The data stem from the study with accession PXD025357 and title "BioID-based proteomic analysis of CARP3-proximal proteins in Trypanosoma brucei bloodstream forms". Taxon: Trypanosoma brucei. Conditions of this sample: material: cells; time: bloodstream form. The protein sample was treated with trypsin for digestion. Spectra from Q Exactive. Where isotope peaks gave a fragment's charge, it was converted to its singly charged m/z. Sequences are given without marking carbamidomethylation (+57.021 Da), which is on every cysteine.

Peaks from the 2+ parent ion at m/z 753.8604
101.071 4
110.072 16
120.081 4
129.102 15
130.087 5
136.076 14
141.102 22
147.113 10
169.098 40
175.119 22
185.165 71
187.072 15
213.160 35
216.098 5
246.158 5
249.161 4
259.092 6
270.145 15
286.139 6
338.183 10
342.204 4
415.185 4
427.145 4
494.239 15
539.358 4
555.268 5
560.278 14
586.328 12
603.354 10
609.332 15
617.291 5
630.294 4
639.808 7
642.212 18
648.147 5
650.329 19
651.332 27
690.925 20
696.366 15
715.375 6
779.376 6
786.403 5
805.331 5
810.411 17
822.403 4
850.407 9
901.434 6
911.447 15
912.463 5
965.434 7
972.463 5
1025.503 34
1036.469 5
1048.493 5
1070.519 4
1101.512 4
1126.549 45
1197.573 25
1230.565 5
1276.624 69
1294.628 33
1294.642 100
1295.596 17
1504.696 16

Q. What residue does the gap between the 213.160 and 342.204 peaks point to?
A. That is a gap of 129.044, so it matches glutamate (E) (residue mass 129.043).

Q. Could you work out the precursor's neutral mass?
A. Computed: 1505.706 Da. Method: (m/z − 1.00728) × 2.

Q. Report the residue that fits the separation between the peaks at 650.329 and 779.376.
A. The observed gap, 129.047, agrees with the residue mass of glutamate (E), 129.043.

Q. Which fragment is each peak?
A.
| m/z | ion |
|---|---|
| 175.12 | y1 +R |
| 494.24 | y4 +ATM(ox) |
| 650.33 | y6 +GV |
| 779.38 | y7 +E |
| 850.41 | y8 +A |
| 965.43 | y9 +D |
| 1036.47 | y10 +A |
| 213.16 | b2 +LV |
| 342.20 | b3 +E |
| 586.33 | y6-CH4SO |
| 715.38 | y7-CH4SO |
| 901.43 | y9-CH4SO |
| 1101.51 | y11-CH4SO |
| 1230.57 | y12-CH4SO |
| 185.17 | a2 |

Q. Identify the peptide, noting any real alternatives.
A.
  LVEEADAEGVATM(ox)R, probability 99%

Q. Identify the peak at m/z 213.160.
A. For m/z 213.160, the assignment is b2: the first 2 residues (LV), charge 1+.

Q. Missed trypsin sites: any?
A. No.